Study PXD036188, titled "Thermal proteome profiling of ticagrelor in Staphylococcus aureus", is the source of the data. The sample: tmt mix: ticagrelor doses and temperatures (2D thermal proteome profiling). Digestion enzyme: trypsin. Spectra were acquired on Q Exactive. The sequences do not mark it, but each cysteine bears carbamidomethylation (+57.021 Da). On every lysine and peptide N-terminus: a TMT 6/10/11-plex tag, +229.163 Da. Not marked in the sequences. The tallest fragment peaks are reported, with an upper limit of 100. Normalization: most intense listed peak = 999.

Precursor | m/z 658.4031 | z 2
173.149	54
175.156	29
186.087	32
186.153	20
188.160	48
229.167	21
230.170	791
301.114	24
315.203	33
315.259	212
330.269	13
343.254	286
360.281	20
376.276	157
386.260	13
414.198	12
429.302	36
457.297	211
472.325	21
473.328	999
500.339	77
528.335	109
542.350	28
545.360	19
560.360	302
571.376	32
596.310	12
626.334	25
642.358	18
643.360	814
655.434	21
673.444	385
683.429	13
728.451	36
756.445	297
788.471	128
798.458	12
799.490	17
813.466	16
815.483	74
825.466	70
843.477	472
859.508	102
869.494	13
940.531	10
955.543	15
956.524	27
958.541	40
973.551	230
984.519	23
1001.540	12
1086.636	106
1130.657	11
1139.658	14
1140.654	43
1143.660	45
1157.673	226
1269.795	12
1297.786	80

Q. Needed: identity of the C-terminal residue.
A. It is lysine (K).

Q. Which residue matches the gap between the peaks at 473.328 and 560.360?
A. The match is serine (S): gap 87.032, residue mass 87.032.

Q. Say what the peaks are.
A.
376.28	y1 +K
473.33	y2 +P
560.36	y3 +S
673.44	y4 +L
788.47	y5 +D
859.51	y6 +A
973.55	y7 +N
343.25	b1 +L
457.30	b2 +N
528.34	b3 +A
643.36	b4 +D
756.45	b5 +L
843.48	b6 +S
940.53	b7 +P
542.35	y3-H2O
655.43	y4-H2O
955.54	y7-H2O
956.52	y7-NH3
626.33	b4-NH3
825.47	b6-H2O
315.26	a1
429.30	a2
500.34	a3
728.45	a5
815.48	a6
186.09	internal NA
301.11	internal NAD
414.20	internal NADL
230.17	tag ion

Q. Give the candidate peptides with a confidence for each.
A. LNADLSPK
Confidence in the match: very high
Other possibilities: n/a